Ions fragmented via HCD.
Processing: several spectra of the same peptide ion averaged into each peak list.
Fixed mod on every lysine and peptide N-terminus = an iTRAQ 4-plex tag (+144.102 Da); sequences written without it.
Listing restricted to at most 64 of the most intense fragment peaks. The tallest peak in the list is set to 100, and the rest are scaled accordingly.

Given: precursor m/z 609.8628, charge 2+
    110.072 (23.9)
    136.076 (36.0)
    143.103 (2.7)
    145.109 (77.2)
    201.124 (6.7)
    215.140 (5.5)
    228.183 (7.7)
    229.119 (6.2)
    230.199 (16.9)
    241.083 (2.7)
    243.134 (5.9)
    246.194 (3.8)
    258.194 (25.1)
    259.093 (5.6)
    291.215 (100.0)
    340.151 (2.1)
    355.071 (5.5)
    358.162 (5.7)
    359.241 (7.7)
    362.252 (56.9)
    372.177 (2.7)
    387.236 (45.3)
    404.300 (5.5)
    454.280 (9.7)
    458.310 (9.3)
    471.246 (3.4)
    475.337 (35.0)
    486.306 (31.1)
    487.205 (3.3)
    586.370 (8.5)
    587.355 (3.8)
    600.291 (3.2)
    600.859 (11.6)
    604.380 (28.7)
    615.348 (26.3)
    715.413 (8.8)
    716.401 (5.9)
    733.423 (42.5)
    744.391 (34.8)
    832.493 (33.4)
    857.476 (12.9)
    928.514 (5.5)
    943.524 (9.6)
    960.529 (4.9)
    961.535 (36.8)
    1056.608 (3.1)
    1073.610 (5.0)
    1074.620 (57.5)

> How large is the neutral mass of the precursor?
1217.711 Da = 2 × (m/z − 1.00728).

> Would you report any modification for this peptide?
No, there is none to report.

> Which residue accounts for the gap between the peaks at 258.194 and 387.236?
Peak-to-peak difference 129.042; matches glutamate (E), residue mass 129.043.

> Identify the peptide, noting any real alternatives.
1) LEVEELAK (very high, 99%)

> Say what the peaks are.
  145.109 cleaved tag
  201.124 int EV-CO
  215.140 int EL-CO
  229.119 int EV
  230.199 a1
  241.083 int EE-H2O
  243.134 int EL
  258.194 b1
  259.093 int EE
  291.215 y1
  340.151 int EVE-H2O
  358.162 int EVE
  359.241 a2
  362.252 y2
  372.177 int EEL
  387.236 b2
  458.310 a3
  471.246 int VEEL
  475.337 y3
  486.306 b3
  487.205 int EVEE
  586.370 y4-H2O
  587.355 y4-NH3
  600.859 precursor-H2O++
  604.380 y4
  615.348 b4
  715.413 y5-H2O
  716.401 y5-NH3
  733.423 y5
  744.391 b5
  832.493 y6
  857.476 b6
  928.514 b7
  943.524 y7-H2O
  961.535 y7

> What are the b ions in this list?
b1, b2, b3, b4, b5, b6 and b7.

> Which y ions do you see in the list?
y1, y2, y3, y4, y5, y6 and y7.

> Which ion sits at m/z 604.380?
m/z 604.380 is assigned as y4, that is, the last 4 residues (ELAK), charge 1+.